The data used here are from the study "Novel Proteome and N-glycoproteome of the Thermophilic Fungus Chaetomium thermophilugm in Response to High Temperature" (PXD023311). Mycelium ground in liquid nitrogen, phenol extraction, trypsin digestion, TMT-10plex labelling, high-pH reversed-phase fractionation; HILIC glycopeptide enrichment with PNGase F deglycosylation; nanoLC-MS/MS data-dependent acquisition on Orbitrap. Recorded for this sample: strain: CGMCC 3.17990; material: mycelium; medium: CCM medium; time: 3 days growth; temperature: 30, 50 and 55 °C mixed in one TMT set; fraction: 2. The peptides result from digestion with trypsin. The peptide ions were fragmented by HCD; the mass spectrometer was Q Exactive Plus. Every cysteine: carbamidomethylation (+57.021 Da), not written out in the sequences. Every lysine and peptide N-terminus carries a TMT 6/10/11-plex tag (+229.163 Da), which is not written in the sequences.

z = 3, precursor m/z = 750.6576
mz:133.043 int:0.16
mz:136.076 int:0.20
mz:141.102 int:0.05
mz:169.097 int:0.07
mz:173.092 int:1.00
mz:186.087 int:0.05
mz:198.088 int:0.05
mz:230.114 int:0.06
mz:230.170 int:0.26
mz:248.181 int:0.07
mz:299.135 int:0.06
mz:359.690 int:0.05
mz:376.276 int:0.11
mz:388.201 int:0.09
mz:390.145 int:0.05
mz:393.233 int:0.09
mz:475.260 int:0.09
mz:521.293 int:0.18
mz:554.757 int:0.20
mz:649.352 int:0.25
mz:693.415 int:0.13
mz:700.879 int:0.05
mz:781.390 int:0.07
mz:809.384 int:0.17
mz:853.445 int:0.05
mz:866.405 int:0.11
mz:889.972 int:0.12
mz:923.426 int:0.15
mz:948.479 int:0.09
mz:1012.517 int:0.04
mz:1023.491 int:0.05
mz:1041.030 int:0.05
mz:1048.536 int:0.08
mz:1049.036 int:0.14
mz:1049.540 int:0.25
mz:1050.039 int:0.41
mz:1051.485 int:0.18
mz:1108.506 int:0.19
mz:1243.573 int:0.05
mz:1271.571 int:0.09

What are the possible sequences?
  YQQCGGQGYTGCTQCVPG (firm, 99%)

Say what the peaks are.
133.043 imm(C(cam)) | 136.076 imm(Y) | 173.092 y2 | 186.087 internal-GQ | 230.114 internal-TQ | 230.170 whole tag | 390.145 internal-CTQ | 393.233 b1 | 521.293 b2 | 649.352 b3 | 781.390 a4 | 809.384 b4 | 866.405 b5 | 923.426 b6 | 1023.491 a7 | 1051.485 b7 | 1108.506 b8 | 1243.573 a9 | 1271.571 b9

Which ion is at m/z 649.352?
m/z 649.352 is labelled b3, which refers to the first 3 residues (YQQ), charge 1+.

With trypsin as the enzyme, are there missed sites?
Zero missed sites.

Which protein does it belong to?
lytic cellulose monooxygenase (C4-dehydrogenating) (CTHT_0022130, G0S408, Chaetomium thermophilum), residues 290 to 307.